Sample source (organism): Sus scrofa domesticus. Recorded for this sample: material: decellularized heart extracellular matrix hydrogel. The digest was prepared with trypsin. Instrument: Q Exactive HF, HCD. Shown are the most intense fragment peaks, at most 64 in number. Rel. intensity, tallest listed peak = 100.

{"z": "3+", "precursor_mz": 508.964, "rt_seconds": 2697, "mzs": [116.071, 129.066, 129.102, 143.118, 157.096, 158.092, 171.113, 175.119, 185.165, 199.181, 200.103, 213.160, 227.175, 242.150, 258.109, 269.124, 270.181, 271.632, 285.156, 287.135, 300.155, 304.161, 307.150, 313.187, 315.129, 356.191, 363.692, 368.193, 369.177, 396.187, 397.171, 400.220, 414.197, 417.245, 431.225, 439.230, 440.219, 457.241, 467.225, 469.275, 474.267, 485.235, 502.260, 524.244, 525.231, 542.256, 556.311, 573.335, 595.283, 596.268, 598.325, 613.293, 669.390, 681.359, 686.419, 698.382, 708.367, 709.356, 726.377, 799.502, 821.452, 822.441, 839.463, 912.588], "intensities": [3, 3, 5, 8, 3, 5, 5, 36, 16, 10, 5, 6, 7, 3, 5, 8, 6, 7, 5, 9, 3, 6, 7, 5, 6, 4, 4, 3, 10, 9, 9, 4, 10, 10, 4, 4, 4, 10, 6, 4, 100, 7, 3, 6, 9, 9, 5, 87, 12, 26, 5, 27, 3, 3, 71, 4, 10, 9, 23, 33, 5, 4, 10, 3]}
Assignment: QEGVQALILVGLER (confidence 0.99)
Theoretical neutral mass: 1523.8671 Da; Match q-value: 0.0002; Precursor neutral mass: 1523.870 Da
Assigned peaks: internal GV-CO (129.102), internal GL-CO (143.118), internal GV (157.096), y1-NH3+ (158.092), internal GL (171.113), y1+ (175.119), internal LV-CO (185.165), internal LI-CO (199.181), internal QA (200.103), internal LV (213.160), internal LI (227.175), b2+ (258.109), internal LVG (270.181), internal GVQ (285.156), a3+ (287.135), internal GLE (300.155), y2+ (304.161), internal QAL (313.187), b3+ (315.129), internal GVQA (356.191), b4-H2O+ (396.187), b4-NH3+ (397.171), y3-NH3+ (400.220), b4+ (414.197), y3+ (417.245), y4-NH3+ (457.241), y4+ (474.267), b5-H2O+ (524.244), b5-NH3+ (525.231), b5+ (542.256), y5-NH3+ (556.311), y5+ (573.335), b6-H2O+ (595.283), b6-NH3+ (596.268), b6+ (613.293), y6-NH3+ (669.390), y6+ (686.419), a7+ (698.382), b7-H2O+ (708.367), b7-NH3+ (709.356), b7+ (726.377), y7+ (799.502), b8-H2O+ (821.452), b8-NH3+ (822.441), b8+ (839.463), y8+ (912.588)